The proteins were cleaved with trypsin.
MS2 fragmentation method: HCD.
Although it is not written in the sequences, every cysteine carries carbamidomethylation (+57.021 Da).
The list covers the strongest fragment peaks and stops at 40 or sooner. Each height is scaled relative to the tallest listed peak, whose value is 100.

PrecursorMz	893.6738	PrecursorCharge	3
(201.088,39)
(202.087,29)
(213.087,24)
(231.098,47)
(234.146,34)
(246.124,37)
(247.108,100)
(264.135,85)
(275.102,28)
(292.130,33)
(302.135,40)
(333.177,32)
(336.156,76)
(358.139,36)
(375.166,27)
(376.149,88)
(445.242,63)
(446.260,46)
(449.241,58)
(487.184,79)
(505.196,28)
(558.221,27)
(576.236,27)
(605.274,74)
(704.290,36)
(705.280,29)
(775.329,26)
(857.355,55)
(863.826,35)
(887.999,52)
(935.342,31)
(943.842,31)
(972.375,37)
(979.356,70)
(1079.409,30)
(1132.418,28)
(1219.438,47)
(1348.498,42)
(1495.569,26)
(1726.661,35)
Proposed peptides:
* QYTEAEACSGSFESCDHDCPNSK | 0.99
Calculated mass: 2677.9955 Da; Error: +1.5 ppm; Share of listed intensity explained: 71%; Bond coverage: 14 of 22; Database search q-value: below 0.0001; Order taken from the database: Q1-Y2, T3-E4, A5-E6, S9-S11, H17-D18, P20-N21, S22-K23
Peak identities: internal EA (201.088); internal TE-H2O (213.087); internal TE (231.098); y2 (234.146); a2 (264.135); b2-NH3 (275.102); b2 (292.130); internal TEA (302.135); b3-H2O (375.166); b3-NH3 (376.149); y4 (445.242); b4-NH3 (505.196); b5-NH3 (576.236); y5 (605.274); b6-H2O (704.290); b6-NH3 (705.280); b7-H2O (775.329); y7 (857.355); y15²⁺ (863.826); precursor-NH3³⁺ (887.999); b8-H2O (935.342); y16²⁺ (943.842); y8 (972.375); y17²⁺ (979.356); y19²⁺ (1079.409); y9 (1132.418); y10 (1219.438); y11 (1348.498); y12 (1495.569); y15 (1726.661)